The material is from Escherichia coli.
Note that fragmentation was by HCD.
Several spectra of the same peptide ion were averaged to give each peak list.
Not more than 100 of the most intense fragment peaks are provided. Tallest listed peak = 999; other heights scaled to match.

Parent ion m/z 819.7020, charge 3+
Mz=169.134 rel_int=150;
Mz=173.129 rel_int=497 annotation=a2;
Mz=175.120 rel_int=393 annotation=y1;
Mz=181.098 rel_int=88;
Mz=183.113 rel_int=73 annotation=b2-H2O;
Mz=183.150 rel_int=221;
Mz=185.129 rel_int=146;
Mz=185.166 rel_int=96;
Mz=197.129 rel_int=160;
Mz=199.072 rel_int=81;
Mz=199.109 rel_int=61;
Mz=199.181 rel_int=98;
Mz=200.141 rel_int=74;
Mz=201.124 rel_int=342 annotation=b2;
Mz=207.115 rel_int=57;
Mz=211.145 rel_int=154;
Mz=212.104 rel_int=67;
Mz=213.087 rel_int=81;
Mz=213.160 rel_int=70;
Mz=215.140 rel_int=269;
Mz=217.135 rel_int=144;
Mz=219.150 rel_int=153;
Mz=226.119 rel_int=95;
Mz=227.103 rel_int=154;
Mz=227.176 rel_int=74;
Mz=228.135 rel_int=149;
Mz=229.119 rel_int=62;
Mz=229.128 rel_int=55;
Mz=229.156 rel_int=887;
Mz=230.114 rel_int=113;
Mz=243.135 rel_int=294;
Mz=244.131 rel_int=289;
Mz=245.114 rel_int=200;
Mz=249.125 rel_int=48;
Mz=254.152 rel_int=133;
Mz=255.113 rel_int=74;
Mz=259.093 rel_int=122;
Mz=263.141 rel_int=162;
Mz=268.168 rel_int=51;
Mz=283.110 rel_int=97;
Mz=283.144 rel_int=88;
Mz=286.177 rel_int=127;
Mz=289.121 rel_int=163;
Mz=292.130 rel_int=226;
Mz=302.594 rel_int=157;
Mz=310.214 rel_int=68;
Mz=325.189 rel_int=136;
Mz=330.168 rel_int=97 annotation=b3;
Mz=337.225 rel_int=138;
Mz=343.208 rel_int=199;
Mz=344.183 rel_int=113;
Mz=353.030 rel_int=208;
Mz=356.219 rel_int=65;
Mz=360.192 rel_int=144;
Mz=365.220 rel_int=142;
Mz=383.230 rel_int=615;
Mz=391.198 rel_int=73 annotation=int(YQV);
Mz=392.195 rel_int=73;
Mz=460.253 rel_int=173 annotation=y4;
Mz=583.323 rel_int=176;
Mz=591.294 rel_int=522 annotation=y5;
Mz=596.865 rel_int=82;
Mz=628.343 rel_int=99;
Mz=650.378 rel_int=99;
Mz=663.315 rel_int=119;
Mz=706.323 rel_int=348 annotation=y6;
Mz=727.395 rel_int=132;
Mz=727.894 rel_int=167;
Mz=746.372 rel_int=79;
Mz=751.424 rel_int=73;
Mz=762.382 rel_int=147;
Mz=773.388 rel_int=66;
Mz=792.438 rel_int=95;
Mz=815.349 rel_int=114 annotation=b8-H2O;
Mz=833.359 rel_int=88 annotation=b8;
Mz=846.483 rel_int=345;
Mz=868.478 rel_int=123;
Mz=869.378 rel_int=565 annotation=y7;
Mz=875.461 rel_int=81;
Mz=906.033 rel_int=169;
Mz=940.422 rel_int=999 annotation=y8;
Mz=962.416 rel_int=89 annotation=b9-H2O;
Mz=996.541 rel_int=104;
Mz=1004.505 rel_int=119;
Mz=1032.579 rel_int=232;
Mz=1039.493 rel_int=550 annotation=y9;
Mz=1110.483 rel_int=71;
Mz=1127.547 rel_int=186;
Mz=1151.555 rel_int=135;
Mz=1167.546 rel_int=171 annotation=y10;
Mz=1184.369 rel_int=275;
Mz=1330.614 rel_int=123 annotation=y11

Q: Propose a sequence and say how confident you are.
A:
- SLEESADTFFYQVAYDMGIDR	99%

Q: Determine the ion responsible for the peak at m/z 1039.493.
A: You are looking at y9 at m/z 1039.493, which corresponds to the last 9 residues (VAYDMGIDR), charge 1+.